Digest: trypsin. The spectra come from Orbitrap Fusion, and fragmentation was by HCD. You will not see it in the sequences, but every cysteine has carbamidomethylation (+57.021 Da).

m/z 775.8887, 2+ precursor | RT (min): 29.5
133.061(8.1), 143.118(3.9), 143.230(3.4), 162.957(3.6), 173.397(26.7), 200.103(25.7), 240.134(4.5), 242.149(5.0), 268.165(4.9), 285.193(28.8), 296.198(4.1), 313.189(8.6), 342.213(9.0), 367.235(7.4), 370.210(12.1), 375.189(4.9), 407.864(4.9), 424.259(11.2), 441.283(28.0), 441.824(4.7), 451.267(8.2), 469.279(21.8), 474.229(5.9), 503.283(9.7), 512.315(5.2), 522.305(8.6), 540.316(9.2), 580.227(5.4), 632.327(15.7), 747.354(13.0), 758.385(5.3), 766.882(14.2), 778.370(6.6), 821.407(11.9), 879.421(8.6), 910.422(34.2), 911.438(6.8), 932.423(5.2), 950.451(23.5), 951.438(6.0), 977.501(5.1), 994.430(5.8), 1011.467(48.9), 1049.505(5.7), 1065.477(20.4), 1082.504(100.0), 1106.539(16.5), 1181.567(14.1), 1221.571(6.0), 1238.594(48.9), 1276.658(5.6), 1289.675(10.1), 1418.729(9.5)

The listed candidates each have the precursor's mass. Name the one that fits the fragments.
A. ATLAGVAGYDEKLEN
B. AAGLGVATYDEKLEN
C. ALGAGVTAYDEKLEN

B. The b and y ions that match come to 8 for A, 17 for B and 15 for C.

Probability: 0.99
Assignments: {"y1": 133.061, "b3": 200.103, "internal AGL": 242.149, "a4": 285.193, "b4": 313.189, "a5": 342.213, "b5": 370.210, "y3": 375.189, "a6": 441.283, "b6-H2O": 451.267, "b6": 469.279, "y4": 503.283, "b7-H2O": 522.305, "b7": 540.316, "y5": 632.327, "y6": 747.354, "precursor-H2O++": 766.882, "y7": 910.422, "y8-NH3": 994.430, "y8": 1011.467, "y9-NH3": 1065.477, "y9": 1082.504, "y10": 1181.567, "y11-NH3": 1221.571, "y11": 1238.594, "b13": 1289.675, "b14": 1418.729}